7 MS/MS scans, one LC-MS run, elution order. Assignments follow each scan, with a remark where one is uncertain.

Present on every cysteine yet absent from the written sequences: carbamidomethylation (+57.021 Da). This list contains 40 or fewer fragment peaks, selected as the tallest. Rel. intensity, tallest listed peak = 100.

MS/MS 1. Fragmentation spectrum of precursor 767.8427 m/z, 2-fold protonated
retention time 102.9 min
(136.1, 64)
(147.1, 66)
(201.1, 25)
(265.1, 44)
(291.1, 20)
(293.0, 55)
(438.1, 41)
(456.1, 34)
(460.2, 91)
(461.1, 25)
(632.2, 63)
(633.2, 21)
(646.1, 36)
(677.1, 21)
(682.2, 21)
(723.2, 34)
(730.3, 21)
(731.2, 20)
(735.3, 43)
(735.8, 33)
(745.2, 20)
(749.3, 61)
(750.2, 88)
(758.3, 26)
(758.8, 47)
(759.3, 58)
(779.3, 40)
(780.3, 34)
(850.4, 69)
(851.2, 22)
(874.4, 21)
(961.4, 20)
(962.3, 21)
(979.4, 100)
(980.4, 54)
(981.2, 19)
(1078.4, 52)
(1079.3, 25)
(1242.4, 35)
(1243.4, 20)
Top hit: EYYVEAFGDPSEK via the M+1 peak
Match confidence: 0.99
Molecular formula: C70H96N14O25 | Organism: Mus musculus
What each peak is: y1+ at 147.1; y4+ at 460.2; y6+ at 632.2; y7+ at 779.3; y8+ at 850.4; y9+ at 979.4; y10+ at 1078.4; b2+ at 293.0; b3+ at 456.1; y9-H2O+ at 961.4; y9-NH3+ at 962.3; b3-H2O+ at 438.1; a2+ at 265.1; a7+ at 874.4; p-H2O++ at 758.3; p-NH3++ at 759.3; Imm-Y at 136.1; y4+ isotope at 461.1; y6+ isotope at 633.2; y8+ isotope at 851.2; y9+ isotope at 980.4; y10+ isotope at 1079.3

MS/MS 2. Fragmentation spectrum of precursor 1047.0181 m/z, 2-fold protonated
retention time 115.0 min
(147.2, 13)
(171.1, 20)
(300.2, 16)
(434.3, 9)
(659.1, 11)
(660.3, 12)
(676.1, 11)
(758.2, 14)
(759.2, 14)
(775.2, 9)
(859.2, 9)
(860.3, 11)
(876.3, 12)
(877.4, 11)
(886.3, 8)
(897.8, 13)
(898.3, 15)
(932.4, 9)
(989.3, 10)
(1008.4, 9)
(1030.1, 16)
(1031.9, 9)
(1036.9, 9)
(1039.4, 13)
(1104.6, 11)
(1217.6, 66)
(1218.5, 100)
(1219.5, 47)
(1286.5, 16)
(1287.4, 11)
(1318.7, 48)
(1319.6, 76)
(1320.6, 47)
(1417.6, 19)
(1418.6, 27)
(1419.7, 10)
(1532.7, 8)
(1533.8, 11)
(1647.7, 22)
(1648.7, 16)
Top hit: VAEFNN(+0.98)VTPLSEEEVTSVK
Match confidence: 0.55
Could also be: VAEFN(+0.98)NVTPLSEEEVTSVK 0.30
Too few site-determining ions to place the modification firmly.
Organism: Mus musculus
What each peak is (top candidate): y1+ at 147.2; y4+ at 434.3; y11+ at 1217.6; y12+ at 1318.7; y12++ at 660.3; y13+ at 1417.6; y14+ at 1532.7; y16++ at 897.8; b2+ at 171.1; b3+ at 300.2; b6+ at 676.1; b7+ at 775.2; b8+ at 876.3; b6-NH3+ at 659.1; b7-NH3+ at 758.2; b8-NH3+ at 859.2

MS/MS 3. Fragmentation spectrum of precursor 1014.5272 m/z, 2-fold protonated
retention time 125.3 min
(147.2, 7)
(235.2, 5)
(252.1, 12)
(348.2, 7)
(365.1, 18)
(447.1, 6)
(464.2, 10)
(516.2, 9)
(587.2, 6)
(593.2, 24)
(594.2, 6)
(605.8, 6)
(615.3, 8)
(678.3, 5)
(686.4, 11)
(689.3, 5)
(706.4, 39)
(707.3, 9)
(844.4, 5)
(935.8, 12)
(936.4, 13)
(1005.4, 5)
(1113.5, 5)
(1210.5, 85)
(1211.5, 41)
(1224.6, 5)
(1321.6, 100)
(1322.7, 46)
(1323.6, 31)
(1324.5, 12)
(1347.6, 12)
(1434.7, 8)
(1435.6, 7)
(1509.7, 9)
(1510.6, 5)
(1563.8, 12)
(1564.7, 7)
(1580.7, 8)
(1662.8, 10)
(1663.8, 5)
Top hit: SFLVASVLPGPDGNVNSPTR via the M+1 peak
Match confidence: 0.75
What each peak is: y8+ at 844.4; y11+ at 1113.5; y12+ at 1210.5; y12++ at 605.8; y13+ at 1323.6; y15+ at 1509.7; y16+ at 1580.7; b2+ at 235.2; b3+ at 348.2; b4+ at 447.1; y16-NH3+ at 1563.8; y17-NH3+ at 1662.8; b6-H2O+ at 587.2; b7-H2O+ at 686.4; y12+ isotope at 1211.5; y13+ isotope at 1324.5; y15+ isotope at 1510.6; y16-NH3+ isotope at 1564.7; y17-NH3+ isotope at 1663.8

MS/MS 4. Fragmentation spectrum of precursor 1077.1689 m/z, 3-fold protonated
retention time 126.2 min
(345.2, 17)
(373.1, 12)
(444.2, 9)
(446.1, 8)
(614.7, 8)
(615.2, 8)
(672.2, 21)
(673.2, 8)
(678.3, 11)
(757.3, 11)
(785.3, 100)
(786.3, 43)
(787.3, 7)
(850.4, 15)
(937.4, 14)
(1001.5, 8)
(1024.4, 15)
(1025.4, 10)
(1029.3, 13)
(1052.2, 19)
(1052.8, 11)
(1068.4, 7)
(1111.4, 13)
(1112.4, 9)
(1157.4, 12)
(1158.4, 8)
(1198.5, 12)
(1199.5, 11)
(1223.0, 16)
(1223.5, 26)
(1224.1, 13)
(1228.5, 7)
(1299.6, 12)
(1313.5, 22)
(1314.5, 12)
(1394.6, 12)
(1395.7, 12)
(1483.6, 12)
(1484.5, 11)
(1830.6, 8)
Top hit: RSDSPEIPFQAATGSSDGLDSSSSGN(+0.98)SFVGLR
Match confidence: 0.95
Molecular formula: C134H209N39O54
What each peak is: y3+ at 345.2; y4+ at 444.2; y6+ at 678.3; y8+ at 850.4; y9+ at 937.4; y10+ at 1024.4; y11+ at 1111.4; y12+ at 1198.5; y13+ at 1313.5; y15+ at 1483.6; y25++ at 1223.5; b4+ at 446.1; b6+ at 672.2; b7+ at 785.3; b9+ at 1029.3; b10+ at 1157.4; b11+ at 1228.5; b11++ at 614.7; b12+ at 1299.6; a7+ at 757.3; b6+ isotope at 673.2; b7+ isotope at 786.3; y10+ isotope at 1025.4; y11+ isotope at 1112.4; b10+ isotope at 1158.4; y12+ isotope at 1199.5; y13+ isotope at 1314.5; y15+ isotope at 1484.5

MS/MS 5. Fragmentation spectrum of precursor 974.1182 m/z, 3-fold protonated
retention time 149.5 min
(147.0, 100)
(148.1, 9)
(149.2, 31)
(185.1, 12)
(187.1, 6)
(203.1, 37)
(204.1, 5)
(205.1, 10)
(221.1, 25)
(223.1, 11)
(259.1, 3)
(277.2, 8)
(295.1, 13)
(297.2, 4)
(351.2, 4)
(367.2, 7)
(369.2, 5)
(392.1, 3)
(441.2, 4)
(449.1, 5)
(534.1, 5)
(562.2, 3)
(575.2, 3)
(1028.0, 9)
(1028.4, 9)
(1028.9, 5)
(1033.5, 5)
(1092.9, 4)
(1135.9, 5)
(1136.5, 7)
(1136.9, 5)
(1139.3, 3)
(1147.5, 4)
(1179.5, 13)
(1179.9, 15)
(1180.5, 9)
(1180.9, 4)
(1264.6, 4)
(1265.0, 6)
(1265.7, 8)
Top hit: DEM(+15.99)GLSSEPNFILHWNPFVDGANTGR via the M+1 peak
Match confidence: 0.90
Molecular formula: C128H187N35O42S | Organism: Mus musculus
What each peak is: y6+ at 575.2; y10+ at 1033.5; y11+ at 1147.5; y18++ at 1028.0; y19++ at 1092.9; y21++ at 1179.9; y23++ at 1264.6; b3+ at 392.1; b4+ at 449.1; b5+ at 562.2

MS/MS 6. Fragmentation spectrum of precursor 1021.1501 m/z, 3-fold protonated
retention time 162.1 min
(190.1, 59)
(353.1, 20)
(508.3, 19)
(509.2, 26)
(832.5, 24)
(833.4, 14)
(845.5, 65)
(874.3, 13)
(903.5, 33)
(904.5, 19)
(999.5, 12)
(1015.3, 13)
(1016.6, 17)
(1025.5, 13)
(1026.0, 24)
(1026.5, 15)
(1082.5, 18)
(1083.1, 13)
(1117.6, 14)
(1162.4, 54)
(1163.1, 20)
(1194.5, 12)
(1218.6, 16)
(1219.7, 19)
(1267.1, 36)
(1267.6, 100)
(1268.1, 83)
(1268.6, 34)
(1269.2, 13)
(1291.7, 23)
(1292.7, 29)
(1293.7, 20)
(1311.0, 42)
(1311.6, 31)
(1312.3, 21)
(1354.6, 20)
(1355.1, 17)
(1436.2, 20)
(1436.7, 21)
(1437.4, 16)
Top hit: FGNDLSDAM(+15.99)QVLDEGSFTTLASLNELEK via the M+1 peak
Match confidence: 0.60
What each peak is: y7+ at 832.5; y8+ at 903.5; y9+ at 1016.6; y10+ at 1117.6; y11+ at 1218.6; b11+ at 1194.5; y9-NH3+ at 999.5; y7+ isotope at 833.4; y8+ isotope at 904.5

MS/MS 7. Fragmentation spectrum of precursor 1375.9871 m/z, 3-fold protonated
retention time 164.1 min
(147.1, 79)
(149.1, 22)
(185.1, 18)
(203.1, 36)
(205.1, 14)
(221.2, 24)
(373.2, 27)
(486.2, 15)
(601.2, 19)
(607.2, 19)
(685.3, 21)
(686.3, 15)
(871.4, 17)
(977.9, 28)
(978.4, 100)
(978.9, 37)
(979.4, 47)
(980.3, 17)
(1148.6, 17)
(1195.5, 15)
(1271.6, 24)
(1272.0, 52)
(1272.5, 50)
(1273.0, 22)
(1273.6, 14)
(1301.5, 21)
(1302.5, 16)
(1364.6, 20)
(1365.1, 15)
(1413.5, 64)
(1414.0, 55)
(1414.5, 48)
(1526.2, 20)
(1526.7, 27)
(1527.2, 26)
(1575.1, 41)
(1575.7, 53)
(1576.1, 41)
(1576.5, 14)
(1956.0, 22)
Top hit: unknown

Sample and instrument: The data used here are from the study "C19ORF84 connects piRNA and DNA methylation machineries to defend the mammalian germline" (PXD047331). Sample from Mus musculus. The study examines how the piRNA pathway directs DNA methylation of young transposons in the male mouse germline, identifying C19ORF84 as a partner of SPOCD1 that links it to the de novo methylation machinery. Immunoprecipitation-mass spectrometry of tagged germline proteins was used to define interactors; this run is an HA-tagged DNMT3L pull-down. Digestion enzyme: trypsin. The instrument was Orbitrap Fusion Lumos, and the fragmentation method was HCD. The fragment scans are low resolution (about ±0.5 m/z).